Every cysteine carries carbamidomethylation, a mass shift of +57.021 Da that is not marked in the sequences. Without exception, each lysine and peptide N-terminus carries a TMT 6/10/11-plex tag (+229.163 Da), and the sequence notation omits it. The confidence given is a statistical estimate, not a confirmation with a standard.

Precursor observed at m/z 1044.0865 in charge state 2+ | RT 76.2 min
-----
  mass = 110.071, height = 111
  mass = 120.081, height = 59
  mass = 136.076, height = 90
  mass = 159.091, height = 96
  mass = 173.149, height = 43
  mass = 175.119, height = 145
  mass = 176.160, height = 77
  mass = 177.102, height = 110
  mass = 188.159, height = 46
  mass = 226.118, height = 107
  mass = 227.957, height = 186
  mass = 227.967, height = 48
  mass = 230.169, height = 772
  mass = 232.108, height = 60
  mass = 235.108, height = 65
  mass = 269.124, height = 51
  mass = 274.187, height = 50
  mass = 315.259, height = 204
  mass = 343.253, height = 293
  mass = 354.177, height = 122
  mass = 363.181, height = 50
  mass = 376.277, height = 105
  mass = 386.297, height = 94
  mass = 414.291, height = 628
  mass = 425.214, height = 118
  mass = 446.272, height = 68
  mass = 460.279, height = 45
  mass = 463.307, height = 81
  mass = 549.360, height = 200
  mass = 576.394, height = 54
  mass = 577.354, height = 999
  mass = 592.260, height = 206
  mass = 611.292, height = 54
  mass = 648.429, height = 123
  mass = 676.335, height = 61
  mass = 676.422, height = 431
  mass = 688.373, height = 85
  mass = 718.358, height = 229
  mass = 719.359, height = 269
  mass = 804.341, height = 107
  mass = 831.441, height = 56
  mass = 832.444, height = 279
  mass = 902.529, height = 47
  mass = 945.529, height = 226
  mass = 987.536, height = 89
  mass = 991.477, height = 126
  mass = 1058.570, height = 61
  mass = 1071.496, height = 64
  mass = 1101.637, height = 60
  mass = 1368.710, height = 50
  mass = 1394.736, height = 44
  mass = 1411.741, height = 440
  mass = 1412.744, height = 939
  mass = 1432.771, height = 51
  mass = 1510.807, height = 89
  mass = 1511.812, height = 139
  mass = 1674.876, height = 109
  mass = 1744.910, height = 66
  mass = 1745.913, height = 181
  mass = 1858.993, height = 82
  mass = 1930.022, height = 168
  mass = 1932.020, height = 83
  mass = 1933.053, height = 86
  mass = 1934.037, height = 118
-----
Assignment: LAYVPQQAWIQNATVR
Certainty: high, 99%
Intensity explained: 54%
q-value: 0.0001
Protein: ABC-type glutathione-S-conjugate transporter (MRP, Q7KTC0)
Organism: Drosophila melanogaster
Neutral mass: 2086.158 Da
Matched peaks: immonium Y (136.076), immonium W (159.091), y1 (175.119), PQ internal (226.118), intact tag (230.169), AY internal (235.108), y2 (274.187), a1 (315.259), b1 (343.253), PQQ internal (354.177), a2 (386.297), b2 (414.291), PQQA internal (425.214), y4 (446.272), a3 (549.360), b3 (577.354), PQQAW internal (611.292), a4 (648.429), b4 (676.422), y6 (688.373), y8 (987.536), y9 (1058.570), y12 (1411.741), y13 (1510.807), y13 isotope (1511.812), y15 (1744.910)

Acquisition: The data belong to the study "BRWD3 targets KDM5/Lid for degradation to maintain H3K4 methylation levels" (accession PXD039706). Species sampled: Drosophila melanogaster. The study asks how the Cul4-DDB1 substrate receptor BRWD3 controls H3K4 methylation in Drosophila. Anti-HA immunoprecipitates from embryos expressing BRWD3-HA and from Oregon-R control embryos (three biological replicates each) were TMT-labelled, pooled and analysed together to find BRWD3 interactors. Conditions of this sample: material: embryos; time: 18-24 h after egg laying; extract: anti-HA immunoprecipitation; mixed conditions: BRWD3-HA IP and Oregon-R control IP, 3 replicates each. Digestion was done with trypsin. These are HCD spectra acquired on Orbitrap Fusion.